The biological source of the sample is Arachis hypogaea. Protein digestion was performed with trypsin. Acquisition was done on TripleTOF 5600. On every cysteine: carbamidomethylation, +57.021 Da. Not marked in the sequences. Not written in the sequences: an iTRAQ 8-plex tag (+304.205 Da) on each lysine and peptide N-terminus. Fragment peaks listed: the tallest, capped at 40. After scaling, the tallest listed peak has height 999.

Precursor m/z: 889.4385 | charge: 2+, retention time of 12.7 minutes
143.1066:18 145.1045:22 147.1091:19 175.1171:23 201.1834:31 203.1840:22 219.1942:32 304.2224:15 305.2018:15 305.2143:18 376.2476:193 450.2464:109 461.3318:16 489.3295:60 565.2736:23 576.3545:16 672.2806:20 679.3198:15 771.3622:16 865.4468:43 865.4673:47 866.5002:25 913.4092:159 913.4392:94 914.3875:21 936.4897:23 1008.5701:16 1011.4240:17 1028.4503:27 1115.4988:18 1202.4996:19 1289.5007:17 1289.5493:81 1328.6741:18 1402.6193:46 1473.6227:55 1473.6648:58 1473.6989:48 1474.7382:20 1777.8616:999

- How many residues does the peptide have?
  It contains 13 residues.

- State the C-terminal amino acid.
  It is arginine (R).

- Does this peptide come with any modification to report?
  Yes, the peptide carries deamidation on N6.

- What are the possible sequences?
  AISSSN(deam)AYNDQFR
Assignment confidence: high, 99%

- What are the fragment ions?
  175.1171 (y1) | 376.2476 (b1) | 450.2464 (y3) | 461.3318 (a2) | 489.3295 (b2) | 565.2736 (y4) | 576.3545 (b3) | 679.3198 (y5) | 865.4468 (b6) | 913.4092 (y7) | 936.4897 (b7) | 1011.4240 (y8-NH3) | 1028.4503 (y8) | 1202.4996 (y10) | 1289.5493 (y11) | 1402.6193 (y12) | 1777.8616 (precursor)

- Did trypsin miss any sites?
  Missed cleavages: none.

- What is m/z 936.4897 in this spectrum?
  Identity of m/z 936.4897: b7 - the first 7 residues (AISSSNA), charge 1+.